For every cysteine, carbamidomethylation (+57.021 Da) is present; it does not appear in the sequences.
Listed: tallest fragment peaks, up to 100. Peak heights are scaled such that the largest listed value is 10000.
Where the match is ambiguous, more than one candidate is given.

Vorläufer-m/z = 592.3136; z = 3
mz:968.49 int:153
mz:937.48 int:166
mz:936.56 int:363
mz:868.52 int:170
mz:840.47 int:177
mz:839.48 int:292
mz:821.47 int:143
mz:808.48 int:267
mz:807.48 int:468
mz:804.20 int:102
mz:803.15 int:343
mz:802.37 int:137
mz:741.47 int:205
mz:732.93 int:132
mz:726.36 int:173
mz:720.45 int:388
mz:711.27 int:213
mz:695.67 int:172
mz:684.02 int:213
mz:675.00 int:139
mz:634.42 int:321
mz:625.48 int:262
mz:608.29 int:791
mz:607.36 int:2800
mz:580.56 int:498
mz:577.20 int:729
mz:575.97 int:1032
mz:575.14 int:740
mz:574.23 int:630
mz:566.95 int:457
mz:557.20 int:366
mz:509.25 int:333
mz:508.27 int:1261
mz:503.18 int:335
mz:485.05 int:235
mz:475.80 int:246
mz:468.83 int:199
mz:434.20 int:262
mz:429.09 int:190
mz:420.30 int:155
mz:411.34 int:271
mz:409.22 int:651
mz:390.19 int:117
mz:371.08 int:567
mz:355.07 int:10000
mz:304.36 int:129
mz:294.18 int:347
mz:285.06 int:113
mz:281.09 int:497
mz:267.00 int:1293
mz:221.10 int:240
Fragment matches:
294.18	y2 +FK
409.22	y3 +D
508.27	y4 +V
607.36	y5 +V
720.45	y6 +I
807.48	y7 +S
936.56	y8 +E
839.48	b7
968.49	b8 +E
634.42	b11^2 +SIV
684.02	b12^2 +V
741.47	b13^2 +D
475.80	b8-18^2
575.97	b10-18^2
509.25	y4 M+1
608.29	y5 M+1
808.48	y7 M+1
840.47	b7 M+1
937.48	y8 M+1
Suggested sequence: EKFSSFIESIVVDFK
Reliability: 0.99
Chemical formula: C84H127N17O25
Calculated mass: 1773.9189 Da
Bond coverage: 7 of 14
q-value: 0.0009
Species: Saccharomyces cerevisiae
Order not shown by the fragments: E1-I7, F14-K15

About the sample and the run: Sample organism: Saccharomyces cerevisiae. Recorded for this sample: material: Snf2-GFP affinity purification; extract: GFP nanobody pull-down, in-gel trypsin digest. Enzyme: trypsin. These spectra were measured on Orbitrap Fusion. Fragments were measured at unit resolution, so match them within 0.5 m/z.